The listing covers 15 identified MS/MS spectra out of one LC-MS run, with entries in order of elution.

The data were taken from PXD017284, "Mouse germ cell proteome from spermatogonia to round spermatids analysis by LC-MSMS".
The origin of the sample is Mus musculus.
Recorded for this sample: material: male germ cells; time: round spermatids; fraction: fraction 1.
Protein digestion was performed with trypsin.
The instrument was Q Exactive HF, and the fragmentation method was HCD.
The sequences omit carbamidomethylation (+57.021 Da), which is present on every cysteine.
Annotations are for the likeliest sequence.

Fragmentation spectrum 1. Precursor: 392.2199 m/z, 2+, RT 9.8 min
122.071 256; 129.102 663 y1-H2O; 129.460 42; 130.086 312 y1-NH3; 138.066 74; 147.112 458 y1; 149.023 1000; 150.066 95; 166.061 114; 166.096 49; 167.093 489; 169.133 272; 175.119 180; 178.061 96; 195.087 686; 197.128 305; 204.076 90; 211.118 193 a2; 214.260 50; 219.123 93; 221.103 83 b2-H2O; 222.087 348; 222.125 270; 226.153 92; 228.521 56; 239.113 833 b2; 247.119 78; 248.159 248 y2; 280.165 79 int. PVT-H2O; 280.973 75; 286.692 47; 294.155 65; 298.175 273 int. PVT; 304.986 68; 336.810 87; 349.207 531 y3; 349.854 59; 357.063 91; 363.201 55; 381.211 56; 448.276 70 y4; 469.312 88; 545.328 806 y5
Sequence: THPVTTK (0.99)
PTMs: none | Molecular formula: C34H58N10O11 | Calculated monoisotopic mass: 782.4287 Da | Error: -4.3 ppm | Protein match: L-lactate dehydrogenase (Ldhal6b, Q8BVP2) | Residues whose order the peaks leave open: T1-H2

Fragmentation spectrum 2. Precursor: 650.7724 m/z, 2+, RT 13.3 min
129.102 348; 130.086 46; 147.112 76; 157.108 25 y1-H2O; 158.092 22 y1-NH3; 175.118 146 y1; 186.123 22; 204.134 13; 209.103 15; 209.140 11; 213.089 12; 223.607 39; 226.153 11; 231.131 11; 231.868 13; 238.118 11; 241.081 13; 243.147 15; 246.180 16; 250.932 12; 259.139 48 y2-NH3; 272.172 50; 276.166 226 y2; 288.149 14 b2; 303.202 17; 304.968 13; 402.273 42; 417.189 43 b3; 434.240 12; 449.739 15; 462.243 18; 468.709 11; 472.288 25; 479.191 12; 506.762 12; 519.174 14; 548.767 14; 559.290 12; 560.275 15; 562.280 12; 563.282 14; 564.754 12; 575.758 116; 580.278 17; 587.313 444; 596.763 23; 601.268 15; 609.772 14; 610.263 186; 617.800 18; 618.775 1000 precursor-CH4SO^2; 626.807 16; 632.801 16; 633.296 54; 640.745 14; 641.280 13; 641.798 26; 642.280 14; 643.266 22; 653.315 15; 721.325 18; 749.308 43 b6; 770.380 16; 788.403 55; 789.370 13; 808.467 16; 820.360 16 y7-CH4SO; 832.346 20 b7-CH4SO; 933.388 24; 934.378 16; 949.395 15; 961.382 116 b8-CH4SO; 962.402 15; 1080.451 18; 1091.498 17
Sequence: RMETCAM[Oxidation]ETR (0.90)
PTMs: oxidation on M7 | Molecular formula: C48H85N17O19S3 | Calculated monoisotopic mass: 1299.5370 Da | Error: -5.2 ppm | Protein match: Cleavage stimulation factor subunit 2 tau variant (Cstf2t, Q8C7E9) | Residues whose order the peaks leave open: R1-M2, T4-A6, M7-E8

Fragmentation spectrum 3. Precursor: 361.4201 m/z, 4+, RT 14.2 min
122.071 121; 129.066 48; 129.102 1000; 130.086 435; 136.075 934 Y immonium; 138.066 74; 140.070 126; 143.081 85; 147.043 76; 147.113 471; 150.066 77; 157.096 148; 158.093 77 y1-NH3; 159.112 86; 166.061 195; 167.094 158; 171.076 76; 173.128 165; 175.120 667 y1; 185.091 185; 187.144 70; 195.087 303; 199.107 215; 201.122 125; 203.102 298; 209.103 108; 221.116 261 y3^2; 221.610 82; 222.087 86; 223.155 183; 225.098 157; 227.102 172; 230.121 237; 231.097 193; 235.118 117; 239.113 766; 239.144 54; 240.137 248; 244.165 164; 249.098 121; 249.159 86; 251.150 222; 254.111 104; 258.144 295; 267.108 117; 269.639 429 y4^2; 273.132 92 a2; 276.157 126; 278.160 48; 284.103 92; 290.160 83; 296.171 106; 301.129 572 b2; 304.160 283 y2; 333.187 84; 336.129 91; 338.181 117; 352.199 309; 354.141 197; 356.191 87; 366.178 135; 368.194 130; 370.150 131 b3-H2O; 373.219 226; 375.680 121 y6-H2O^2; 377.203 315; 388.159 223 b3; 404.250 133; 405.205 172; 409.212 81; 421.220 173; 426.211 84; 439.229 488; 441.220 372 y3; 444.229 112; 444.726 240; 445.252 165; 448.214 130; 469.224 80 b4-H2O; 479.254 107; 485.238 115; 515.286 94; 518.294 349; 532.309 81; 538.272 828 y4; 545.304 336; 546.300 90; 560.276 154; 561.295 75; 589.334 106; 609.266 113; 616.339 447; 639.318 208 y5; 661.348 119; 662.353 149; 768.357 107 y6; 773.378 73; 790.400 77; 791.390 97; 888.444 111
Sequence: YHSVSTETPHER (0.99)
PTMs: none | Molecular formula: C61H91N19O22 | Calculated monoisotopic mass: 1441.6586 Da | Error: -5.1 ppm | Protein match: TBC1 domain family member 1 (Tbc1d1, Q60949) | Residues whose order the peaks leave open: Y1-H2, V4-T6
Probably mixed in: ITHLSPEEQKEK (4+, m/z 360.44): y1 147.113, y2 276.157, b3 352.199, y3 404.250, y4 532.309, y5 661.348

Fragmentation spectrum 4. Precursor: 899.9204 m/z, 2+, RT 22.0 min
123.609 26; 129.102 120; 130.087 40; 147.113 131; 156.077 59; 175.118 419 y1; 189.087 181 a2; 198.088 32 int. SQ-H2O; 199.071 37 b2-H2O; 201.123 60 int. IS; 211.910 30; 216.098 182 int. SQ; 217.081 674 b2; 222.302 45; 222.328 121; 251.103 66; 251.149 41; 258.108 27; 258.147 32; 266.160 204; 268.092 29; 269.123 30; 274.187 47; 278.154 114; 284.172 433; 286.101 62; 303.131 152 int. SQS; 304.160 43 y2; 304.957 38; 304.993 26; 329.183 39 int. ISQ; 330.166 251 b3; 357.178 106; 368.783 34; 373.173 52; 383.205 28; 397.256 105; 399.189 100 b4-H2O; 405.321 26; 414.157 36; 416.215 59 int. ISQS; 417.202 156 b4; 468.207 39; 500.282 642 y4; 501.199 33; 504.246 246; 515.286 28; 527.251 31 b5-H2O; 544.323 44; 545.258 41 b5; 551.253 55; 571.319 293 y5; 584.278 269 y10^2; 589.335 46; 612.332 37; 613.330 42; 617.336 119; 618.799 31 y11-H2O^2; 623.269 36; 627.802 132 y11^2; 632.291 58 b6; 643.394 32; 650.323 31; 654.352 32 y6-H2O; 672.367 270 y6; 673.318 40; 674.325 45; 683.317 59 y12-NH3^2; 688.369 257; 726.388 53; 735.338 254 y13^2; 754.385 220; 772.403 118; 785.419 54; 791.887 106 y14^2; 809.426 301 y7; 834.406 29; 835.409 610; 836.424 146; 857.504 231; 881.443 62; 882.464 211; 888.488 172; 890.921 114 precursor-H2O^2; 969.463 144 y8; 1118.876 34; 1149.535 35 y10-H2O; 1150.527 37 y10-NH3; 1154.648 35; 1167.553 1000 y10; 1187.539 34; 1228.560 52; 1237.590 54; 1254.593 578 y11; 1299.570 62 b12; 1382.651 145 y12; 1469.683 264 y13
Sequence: SEISQSPTCHTAPVER (0.99)
PTMs: only the fixed ones | Molecular formula: C73H119N23O28S | Calculated monoisotopic mass: 1797.8316 Da | Error: -3.0 ppm | Protein match: Zinc finger FYVE domain-containing protein 16 (Zfyve16, Q80U44) | Residues whose order the peaks leave open: S1-E2, P7-T8, P13-V14

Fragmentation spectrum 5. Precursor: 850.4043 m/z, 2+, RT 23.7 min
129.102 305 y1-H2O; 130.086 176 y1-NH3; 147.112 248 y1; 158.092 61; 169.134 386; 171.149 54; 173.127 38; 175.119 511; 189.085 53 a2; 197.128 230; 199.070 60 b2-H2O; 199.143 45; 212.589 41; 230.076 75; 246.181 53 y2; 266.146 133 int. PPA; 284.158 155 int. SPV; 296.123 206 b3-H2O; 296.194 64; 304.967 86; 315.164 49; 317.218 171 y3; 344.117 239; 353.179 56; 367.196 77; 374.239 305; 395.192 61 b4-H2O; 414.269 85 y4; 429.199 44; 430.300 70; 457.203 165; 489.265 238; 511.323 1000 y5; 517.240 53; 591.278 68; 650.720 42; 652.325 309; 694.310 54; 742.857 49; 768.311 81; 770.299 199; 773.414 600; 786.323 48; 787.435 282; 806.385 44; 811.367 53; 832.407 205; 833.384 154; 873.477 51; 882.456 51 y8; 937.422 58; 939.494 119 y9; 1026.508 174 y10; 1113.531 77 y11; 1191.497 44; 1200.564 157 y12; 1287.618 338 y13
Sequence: ESPVSSSSGNQEPPAVK (0.99)
PTMs: none | Molecular formula: C70H114N20O29 | Calculated monoisotopic mass: 1698.8061 Da | Error: -7.1 ppm | Protein match: DmX-like protein 1 (Dmxl1, Q6PNC0) | Residues whose order the peaks leave open: E1-V4, N10-E12

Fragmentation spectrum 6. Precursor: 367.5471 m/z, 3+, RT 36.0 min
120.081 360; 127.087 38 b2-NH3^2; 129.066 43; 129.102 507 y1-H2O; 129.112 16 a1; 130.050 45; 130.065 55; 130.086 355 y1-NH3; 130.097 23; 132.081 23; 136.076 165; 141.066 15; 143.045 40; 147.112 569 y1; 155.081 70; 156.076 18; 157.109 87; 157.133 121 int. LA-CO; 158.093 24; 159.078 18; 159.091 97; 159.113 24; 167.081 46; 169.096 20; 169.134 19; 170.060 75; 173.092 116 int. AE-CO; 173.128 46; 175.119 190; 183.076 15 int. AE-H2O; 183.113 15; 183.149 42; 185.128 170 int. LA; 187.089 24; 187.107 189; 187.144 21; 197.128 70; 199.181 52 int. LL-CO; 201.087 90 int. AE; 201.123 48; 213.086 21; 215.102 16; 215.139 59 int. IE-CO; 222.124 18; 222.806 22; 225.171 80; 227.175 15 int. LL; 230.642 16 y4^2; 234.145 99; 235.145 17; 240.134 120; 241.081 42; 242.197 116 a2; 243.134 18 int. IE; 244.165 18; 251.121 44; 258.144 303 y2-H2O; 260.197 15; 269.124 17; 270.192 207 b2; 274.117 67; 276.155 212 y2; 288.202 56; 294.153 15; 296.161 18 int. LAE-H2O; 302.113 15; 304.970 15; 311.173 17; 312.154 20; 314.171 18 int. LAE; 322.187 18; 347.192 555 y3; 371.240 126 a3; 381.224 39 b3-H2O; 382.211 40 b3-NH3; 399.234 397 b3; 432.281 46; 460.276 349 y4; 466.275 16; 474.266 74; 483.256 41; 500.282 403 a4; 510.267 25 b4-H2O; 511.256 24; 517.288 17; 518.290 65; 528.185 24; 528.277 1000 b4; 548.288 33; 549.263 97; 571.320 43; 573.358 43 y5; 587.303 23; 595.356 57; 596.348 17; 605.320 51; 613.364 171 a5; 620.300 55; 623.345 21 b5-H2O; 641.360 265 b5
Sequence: RIEELLAEK (0.99)
PTMs: none | Molecular formula: C48H85N13O16 | Calculated monoisotopic mass: 1099.6237 Da | Error: -3.9 ppm | Protein match: NEDD8-activating enzyme E1 catalytic subunit (Uba3, Q8C878) | Residues whose order the peaks leave open: R1-I2

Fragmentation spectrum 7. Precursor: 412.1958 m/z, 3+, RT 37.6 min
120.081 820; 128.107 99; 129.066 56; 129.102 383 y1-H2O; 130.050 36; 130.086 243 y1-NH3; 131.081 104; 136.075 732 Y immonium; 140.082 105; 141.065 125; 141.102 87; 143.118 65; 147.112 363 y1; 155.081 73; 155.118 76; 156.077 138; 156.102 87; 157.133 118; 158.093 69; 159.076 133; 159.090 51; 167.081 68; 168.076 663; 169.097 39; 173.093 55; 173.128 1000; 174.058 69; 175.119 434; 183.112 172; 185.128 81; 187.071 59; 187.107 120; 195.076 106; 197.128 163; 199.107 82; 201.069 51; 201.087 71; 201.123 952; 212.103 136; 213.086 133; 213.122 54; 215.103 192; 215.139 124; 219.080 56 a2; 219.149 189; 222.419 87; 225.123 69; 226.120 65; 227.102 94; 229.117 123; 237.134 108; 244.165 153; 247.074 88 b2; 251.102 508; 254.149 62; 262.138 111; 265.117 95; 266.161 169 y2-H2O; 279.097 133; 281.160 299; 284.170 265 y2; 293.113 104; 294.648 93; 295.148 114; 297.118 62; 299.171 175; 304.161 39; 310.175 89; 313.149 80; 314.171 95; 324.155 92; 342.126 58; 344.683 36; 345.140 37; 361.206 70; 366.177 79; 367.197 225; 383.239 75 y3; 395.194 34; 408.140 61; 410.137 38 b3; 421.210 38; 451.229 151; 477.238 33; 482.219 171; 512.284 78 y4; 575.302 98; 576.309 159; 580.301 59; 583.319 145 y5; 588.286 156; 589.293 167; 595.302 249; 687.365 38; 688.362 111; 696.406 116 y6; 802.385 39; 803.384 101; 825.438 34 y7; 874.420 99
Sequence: MDYELAEVHK (0.90)
PTMs: none | Molecular formula: C54H83N13O18S | Calculated monoisotopic mass: 1233.5700 Da | Error: -3.6 ppm | Protein match: Cilia- and flagella-associated protein 91 (Cfap91, Q8BRC6) | Residues whose order the peaks leave open: M1-D2

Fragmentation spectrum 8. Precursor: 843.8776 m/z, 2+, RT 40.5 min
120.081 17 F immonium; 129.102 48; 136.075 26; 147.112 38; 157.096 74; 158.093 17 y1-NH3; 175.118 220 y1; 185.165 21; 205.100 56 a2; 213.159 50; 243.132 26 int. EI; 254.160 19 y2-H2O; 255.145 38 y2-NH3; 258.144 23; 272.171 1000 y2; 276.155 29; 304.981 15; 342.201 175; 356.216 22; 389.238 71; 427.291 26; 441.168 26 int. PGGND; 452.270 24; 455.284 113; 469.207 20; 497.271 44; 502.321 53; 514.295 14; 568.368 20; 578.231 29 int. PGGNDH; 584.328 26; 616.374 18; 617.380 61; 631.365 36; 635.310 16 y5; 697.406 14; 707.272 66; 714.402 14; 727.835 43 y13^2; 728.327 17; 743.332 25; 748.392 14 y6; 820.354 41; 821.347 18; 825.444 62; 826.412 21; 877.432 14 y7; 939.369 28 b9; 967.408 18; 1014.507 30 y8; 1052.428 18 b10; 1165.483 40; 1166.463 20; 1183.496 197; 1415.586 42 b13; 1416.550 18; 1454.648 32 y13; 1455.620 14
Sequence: TMPGGNDHEIFTDPR (0.99)
PTMs: none | Molecular formula: C71H107N21O25S | Calculated monoisotopic mass: 1685.7468 Da | Error: -3.6 ppm | Protein match: Phosphomannomutase 2 (Pmm2, Q9Z2M7) | Residues whose order the peaks leave open: T1-M2, P3-D7, F11-D13

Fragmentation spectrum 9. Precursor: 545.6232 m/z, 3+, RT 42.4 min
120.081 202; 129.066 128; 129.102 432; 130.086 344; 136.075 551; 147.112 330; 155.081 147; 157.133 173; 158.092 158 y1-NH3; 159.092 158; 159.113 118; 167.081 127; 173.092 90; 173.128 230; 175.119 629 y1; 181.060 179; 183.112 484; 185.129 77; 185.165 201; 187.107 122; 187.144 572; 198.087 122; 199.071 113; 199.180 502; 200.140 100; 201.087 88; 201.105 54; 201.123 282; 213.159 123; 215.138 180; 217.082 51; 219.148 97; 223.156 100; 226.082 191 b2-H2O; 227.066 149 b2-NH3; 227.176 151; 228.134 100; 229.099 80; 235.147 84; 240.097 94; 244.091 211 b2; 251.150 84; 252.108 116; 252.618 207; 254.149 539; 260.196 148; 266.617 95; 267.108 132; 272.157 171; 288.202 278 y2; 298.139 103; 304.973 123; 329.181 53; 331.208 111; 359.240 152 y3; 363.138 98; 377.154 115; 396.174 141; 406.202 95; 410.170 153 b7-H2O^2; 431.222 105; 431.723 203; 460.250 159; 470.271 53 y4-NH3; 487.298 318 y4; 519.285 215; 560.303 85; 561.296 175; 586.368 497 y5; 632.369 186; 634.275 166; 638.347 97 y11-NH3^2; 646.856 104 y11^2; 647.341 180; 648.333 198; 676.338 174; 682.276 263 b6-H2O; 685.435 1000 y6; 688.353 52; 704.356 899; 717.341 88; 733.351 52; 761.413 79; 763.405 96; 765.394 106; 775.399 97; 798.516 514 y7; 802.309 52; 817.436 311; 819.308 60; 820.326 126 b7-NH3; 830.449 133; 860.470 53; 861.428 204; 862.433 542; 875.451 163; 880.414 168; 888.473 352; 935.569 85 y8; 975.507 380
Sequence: QDVNENHIVVQALR (0.99)
PTMs: none | Molecular formula: C69H115N23O23 | Calculated monoisotopic mass: 1633.8536 Da | Error: -3.6 ppm | Protein match: Cytoplasmic dynein 2 heavy chain 1 (Dync2h1, Q45VK7) | Residues whose order the peaks leave open: Q1-D2, N4-N6
Probably mixed in: DDPMLLSSGR (2+, m/z 545.76): y4 406.202, y5 519.285, y6 632.369, y8 860.470

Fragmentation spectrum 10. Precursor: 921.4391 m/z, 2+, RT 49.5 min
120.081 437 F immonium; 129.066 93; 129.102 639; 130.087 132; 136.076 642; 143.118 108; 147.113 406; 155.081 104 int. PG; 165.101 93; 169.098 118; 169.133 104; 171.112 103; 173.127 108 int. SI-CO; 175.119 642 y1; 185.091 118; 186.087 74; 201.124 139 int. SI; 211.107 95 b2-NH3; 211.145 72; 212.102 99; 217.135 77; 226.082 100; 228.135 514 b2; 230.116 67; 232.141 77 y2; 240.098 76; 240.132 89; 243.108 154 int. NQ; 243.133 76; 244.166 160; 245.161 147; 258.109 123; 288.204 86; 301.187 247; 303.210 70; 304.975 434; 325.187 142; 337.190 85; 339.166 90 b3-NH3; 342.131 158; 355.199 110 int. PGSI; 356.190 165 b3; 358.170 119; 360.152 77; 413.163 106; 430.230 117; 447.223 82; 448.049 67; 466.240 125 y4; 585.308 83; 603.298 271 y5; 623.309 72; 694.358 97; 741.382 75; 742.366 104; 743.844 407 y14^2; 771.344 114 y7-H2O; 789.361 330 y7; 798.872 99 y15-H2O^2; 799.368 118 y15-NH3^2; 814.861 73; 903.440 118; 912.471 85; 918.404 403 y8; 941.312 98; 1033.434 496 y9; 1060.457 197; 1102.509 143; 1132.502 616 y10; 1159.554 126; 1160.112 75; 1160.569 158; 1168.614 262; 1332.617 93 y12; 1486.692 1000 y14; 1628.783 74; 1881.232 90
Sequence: LNQPGSIVDEGEHSFGR (0.99)
PTMs: none | Molecular formula: C78H120N24O28 | Calculated monoisotopic mass: 1840.8704 Da | Error: -3.7 ppm | Protein match: Rab11 family-interacting protein 2 (Rab11fip2, G3XA57) | Residues whose order the peaks leave open: L1-N2, P4-G5, S6-I7, G11-E12, S14-F15

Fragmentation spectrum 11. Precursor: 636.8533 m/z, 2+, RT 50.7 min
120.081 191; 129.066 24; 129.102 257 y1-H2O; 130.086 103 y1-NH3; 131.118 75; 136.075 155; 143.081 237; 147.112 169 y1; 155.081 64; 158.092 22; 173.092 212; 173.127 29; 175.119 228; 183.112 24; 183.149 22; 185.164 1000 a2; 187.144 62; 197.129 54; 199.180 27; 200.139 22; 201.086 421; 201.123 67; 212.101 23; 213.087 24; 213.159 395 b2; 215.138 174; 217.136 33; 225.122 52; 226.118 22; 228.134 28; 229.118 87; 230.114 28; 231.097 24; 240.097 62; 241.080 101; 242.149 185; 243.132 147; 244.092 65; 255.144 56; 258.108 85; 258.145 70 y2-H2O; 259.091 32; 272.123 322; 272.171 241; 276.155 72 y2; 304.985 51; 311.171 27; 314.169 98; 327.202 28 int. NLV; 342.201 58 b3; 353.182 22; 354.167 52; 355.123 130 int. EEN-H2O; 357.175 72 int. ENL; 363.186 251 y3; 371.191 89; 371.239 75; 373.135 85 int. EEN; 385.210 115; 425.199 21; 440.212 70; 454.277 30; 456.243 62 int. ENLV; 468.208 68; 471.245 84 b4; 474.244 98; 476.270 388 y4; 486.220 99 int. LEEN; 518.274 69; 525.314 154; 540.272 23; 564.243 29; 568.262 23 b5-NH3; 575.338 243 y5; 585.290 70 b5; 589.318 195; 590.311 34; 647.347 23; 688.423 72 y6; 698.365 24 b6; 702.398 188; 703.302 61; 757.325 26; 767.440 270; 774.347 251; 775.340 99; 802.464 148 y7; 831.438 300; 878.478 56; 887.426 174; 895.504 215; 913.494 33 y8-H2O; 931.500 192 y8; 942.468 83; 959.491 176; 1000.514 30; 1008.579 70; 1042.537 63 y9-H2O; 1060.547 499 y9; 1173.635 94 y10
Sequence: VLEENLVLSEK (0.99)
PTMs: none | Molecular formula: C56H97N13O20 | Calculated monoisotopic mass: 1271.6973 Da | Error: -4.1 ppm | Protein match: Leucine-rich repeat-containing protein 36 (Lrrc36, Q3V0M2) | Residues whose order the peaks leave open: none

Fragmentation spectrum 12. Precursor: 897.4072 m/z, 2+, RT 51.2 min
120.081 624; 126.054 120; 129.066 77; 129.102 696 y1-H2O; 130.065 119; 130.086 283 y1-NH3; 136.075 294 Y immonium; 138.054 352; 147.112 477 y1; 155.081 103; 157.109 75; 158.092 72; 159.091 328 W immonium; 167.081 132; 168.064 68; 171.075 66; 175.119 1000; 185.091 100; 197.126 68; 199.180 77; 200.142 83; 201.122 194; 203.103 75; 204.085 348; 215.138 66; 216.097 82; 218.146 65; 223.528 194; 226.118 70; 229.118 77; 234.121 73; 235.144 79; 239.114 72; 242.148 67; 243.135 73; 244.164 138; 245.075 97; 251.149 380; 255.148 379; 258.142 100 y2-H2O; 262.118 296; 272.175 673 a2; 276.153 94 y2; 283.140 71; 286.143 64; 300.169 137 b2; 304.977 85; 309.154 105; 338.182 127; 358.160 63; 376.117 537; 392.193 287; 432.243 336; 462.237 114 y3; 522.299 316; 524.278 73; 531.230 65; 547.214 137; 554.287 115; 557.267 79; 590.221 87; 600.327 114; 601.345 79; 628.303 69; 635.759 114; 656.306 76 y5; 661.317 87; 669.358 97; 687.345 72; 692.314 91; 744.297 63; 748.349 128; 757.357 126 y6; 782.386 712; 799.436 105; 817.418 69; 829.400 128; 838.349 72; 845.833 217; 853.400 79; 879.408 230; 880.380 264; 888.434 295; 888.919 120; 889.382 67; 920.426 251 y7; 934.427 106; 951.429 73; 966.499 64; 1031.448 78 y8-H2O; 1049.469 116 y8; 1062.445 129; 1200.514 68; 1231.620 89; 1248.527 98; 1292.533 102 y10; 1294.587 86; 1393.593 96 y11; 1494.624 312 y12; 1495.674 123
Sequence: WLTTNEEYTGHWEK (0.99)
PTMs: none | Molecular formula: C82H112N20O26 | Calculated monoisotopic mass: 1792.8057 Da | Error: -3.2 ppm | Protein match: Radial spoke head 10 homolog B (Rsph10b, E9PYQ0) | Residues whose order the peaks leave open: W1-L2, N5-E6, G10-H11

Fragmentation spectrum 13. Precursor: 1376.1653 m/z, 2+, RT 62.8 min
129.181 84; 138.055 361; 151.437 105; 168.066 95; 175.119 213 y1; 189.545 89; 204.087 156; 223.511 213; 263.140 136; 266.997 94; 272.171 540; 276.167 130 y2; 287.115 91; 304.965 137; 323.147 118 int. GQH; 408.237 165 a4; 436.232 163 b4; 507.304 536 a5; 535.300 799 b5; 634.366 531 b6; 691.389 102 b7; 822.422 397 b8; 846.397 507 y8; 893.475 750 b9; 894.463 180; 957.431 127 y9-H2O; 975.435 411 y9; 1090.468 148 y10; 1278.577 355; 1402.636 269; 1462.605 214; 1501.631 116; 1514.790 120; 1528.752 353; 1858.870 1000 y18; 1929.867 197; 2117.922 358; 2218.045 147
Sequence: LGQHVVGMAPLSVGSLDDEPGGETETR (0.90)
PTMs: none | Molecular formula: C115H187N33O43S | Calculated monoisotopic mass: 2750.3181 Da | Error: -0.8 ppm | Protein match: Elongation factor Ts, mitochondrial (Tsfm, Q9CZR8) | Residues whose order the peaks leave open: L1-H4, P10-D17, P20-E25

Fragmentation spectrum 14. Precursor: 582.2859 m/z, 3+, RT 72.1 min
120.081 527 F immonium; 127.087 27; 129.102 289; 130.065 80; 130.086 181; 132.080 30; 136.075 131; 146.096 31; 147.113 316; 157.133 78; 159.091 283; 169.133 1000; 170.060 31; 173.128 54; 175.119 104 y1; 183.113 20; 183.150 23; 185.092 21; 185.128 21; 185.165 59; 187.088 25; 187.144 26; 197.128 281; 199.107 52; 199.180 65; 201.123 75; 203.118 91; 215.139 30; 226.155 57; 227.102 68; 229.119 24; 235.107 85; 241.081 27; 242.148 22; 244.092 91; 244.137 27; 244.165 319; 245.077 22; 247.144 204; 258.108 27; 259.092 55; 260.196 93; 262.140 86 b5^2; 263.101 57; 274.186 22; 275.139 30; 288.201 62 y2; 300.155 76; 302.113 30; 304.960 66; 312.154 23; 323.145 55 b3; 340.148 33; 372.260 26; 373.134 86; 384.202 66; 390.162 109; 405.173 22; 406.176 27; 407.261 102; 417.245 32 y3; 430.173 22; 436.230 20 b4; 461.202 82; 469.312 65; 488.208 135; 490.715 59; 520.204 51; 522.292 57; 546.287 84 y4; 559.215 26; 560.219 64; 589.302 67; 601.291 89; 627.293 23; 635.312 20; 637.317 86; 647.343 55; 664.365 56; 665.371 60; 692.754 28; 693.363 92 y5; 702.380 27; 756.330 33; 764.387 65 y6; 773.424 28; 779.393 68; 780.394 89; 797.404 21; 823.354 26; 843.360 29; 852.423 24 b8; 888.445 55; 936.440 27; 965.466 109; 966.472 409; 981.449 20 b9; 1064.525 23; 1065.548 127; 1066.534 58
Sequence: GHQLSTLDEAFEELR (0.90)
PTMs: none | Molecular formula: C75H117N21O27 | Calculated monoisotopic mass: 1743.8428 Da | Error: -4.0 ppm | Protein match: Tripartite motif-containing protein 44 (Trim44, Q9QXA7) | Residues whose order the peaks leave open: G1-Q3, T6-D8

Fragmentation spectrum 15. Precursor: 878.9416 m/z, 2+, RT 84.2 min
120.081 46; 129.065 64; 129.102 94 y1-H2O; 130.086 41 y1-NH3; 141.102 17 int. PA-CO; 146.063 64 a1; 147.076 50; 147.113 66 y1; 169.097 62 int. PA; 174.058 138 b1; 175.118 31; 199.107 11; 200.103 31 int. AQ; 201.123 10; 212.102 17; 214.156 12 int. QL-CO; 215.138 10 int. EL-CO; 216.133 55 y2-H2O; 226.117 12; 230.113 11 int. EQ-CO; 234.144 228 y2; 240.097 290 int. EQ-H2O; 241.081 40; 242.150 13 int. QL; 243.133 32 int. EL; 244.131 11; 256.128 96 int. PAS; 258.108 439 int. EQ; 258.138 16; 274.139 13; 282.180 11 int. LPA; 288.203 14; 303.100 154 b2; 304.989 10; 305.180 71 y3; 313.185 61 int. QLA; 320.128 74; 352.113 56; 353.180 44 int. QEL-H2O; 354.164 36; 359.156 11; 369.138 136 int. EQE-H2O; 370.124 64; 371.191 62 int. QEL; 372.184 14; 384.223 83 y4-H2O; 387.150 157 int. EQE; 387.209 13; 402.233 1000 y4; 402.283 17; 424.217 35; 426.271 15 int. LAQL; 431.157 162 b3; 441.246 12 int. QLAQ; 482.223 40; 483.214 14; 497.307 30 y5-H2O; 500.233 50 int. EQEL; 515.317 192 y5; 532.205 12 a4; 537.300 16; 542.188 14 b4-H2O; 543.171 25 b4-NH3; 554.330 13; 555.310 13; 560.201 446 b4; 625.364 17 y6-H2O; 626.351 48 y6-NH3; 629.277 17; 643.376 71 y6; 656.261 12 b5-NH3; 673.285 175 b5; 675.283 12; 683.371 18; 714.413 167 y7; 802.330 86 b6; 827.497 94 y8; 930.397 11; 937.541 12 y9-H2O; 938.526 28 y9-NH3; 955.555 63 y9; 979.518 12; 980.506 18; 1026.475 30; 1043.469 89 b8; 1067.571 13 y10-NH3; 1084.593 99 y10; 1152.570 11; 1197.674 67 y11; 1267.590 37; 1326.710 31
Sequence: [Acetyl]-MEQELEQLAQLPASK (0.99)
PTMs: acetylation on the N-terminus | Molecular formula: C75H125N19O27S | Calculated monoisotopic mass: 1755.8713 Da | Error: -1.5 ppm | Protein match: E3 ubiquitin-protein ligase Rnf220 (Rnf220, Q6PDX6) | Residues whose order the peaks leave open: none